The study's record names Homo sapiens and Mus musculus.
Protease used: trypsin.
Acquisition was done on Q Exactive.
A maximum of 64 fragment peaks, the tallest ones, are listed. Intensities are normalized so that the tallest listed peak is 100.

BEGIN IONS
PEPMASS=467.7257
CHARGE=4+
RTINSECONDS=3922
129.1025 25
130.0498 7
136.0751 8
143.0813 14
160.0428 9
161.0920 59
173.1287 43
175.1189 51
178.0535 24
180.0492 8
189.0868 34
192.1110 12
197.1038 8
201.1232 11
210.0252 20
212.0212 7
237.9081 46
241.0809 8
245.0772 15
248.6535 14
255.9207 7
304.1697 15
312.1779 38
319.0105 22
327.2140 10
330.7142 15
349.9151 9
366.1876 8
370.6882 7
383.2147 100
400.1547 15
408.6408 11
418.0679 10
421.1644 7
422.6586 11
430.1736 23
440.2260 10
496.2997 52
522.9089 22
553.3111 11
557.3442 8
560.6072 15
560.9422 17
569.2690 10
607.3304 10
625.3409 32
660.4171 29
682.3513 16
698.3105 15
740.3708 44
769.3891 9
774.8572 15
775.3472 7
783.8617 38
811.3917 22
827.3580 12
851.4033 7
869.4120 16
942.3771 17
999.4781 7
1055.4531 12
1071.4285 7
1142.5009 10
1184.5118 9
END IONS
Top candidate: TSLGRPEEEEDELAHR
Match probability: 99%
Chemical formula: C76H122N24O31; Monoisotopic mass: 1866.8708 Da; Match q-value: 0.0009; Taxon: Homo sapiens; Measured neutral mass: 1866.874 Da; Specificity: one end was not made by the enzyme
Fragment matches:
m/z 175.12: y1
m/z 312.18: y2
m/z 383.21: y3
m/z 192.11: y3^2
m/z 496.30: y4
m/z 248.65: y4^2
m/z 625.34: y5
m/z 740.37: y6
m/z 370.69: y6^2
m/z 869.41: y7
m/z 783.86: y13^2
m/z 522.91: y13^3
m/z 560.61: y14^3
m/z 189.09: b2
m/z 999.48: b9
m/z 366.19: y3-NH3
m/z 607.33: y5-H2O
m/z 304.17: y5-H2O^2
m/z 851.40: y7-H2O
m/z 774.86: y13-H2O^2
m/z 775.35: y13-NH3^2
m/z 161.09: a2
m/z 173.13: int SL-CO
m/z 201.12: int SL
m/z 245.08: int ED
m/z 327.21: int LGR
m/z 440.23: int GRPE
m/z 560.94: y14^3 iso1